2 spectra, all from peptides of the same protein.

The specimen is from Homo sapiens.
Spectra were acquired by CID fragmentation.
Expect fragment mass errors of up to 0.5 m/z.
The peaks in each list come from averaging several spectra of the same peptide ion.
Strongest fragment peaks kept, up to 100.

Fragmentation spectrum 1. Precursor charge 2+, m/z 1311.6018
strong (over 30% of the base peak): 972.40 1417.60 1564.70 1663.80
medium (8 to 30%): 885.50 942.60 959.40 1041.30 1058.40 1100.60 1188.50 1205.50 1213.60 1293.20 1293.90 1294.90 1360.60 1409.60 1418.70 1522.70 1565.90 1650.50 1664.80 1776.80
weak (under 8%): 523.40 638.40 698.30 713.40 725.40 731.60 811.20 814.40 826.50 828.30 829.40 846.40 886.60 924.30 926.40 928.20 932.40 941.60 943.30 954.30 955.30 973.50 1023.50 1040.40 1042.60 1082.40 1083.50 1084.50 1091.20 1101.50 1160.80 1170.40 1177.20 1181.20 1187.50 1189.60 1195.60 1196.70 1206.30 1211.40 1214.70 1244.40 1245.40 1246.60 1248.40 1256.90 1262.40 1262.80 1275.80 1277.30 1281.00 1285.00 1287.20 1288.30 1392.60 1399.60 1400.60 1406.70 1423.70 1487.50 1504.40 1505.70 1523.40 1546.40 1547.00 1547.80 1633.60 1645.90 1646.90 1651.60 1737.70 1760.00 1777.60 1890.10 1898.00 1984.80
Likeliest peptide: DEC(+57.02)ITNLLVFGFLQSC(+57.02)SDNSFR
Posterior probability: 99%
Alternatives: none in contention
Labelled peaks:
523.40: y4
638.40: y5
725.40: y6
885.50: y7
972.40: y8
1213.60: y10
1360.60: y11
1417.60: y12
1564.70: y13
1663.80: y14
1776.80: y15
846.40: b7
959.40: b8
1058.40: b9
1205.50: b10
1409.60: b12
1522.70: b13
1737.70: b15
1898.00: b16
1984.80: b17
954.30: y8-H2O
1082.40: y9-H2O
1083.50: y9-NH3
1195.60: y10-H2O
1399.60: y12-H2O
828.30: b7-H2O
829.40: b7-NH3
942.60: b8-NH3
1040.40: b9-H2O
1041.30: b9-NH3
1187.50: b10-H2O
1188.50: b10-NH3
1392.60: b12-NH3
1505.70: b13-NH3
1100.60: y9 or y19-H2O^2
886.60: y7 M+1
973.50: y8 M+1
1084.50: y9-NH3 M+1
1206.30: b10 M+1
1214.70: y10 M+1
1418.70: y12 M+1
1664.80: y14 M+1

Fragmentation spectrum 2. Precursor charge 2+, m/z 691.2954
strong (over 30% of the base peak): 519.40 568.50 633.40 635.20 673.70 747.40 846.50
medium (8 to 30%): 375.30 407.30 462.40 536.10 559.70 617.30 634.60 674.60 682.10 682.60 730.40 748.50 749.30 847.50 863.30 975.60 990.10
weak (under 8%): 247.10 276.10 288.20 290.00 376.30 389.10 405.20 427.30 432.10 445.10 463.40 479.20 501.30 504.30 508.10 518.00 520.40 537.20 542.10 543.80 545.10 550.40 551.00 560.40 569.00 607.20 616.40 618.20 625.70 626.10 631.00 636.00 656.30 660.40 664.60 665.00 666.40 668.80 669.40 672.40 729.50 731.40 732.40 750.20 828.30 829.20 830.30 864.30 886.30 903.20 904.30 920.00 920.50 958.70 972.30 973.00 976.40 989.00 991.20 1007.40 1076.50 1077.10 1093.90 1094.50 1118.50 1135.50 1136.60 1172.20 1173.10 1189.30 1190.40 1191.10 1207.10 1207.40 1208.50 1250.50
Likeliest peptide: MDC(+57.02)EVNNGSSLR
Posterior probability: 99%
Alternatives: none in contention
Labelled peaks:
288.20: y2
375.30: y3
462.40: y4
519.40: y5
633.40: y6
747.40: y7
846.50: y8
975.60: y9
1135.50: y10
568.50: y10^2
407.30: b3
536.10: b4
635.20: b5
863.30: b7
1007.40: b9
1207.40: b11
616.40: y6-NH3
729.50: y7-H2O
730.40: y7-NH3
389.10: b3-H2O
617.30: b5-H2O
607.20: a5
682.60: prec-H2O^2
376.30: y3 M+1
463.40: y4 M+1
520.40: y5 M+1
537.20: b4 M+1
618.20: b5-H2O M+1
634.60: y6 M+1
748.50: y7 M+1
847.50: y8 M+1
864.30: b7 M+1
976.40: y9 M+1
1136.60: y10 M+1
1208.50: b11 M+1

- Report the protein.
  BH3-interacting domain death agonist (BID, P55957).

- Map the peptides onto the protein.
  MDCEVNNGSSLR (1-12), DECITNLLVFGFLQSCSDNSFR (13-34).

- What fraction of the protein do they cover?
  The sequence coverage is 34 of 195 residues, equal to 17%.